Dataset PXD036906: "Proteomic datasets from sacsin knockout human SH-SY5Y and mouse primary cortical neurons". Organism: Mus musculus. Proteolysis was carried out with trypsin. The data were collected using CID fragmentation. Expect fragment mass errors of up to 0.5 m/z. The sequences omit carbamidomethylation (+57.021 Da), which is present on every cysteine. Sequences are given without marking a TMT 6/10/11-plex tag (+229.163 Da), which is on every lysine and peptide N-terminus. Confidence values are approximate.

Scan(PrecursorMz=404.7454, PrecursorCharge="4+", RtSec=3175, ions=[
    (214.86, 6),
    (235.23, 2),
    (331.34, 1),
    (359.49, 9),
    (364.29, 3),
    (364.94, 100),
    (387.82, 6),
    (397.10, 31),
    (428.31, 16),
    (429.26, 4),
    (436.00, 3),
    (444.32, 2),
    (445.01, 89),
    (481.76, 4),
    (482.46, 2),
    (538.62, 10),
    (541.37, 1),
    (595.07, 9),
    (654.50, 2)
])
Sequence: INRDPHLLPGVR [90%]
Calculated mass: 1614.9521 Da | Mass error: +0.2 ppm | Matched intensity: 92% | Precursor neutral mass: 1614.952 Da | Order not shown by the fragments: I1-D4, P5-H6, P9-R12
Labelled peaks: y4++ 214.86; b7+++ 359.49; b4++ 364.94; b8+++ 397.10; y4 428.31; y8-H2O++ 436.00; y8++ 445.01; b7++ 538.62; y5 541.37; b8++ 595.07; y6 654.50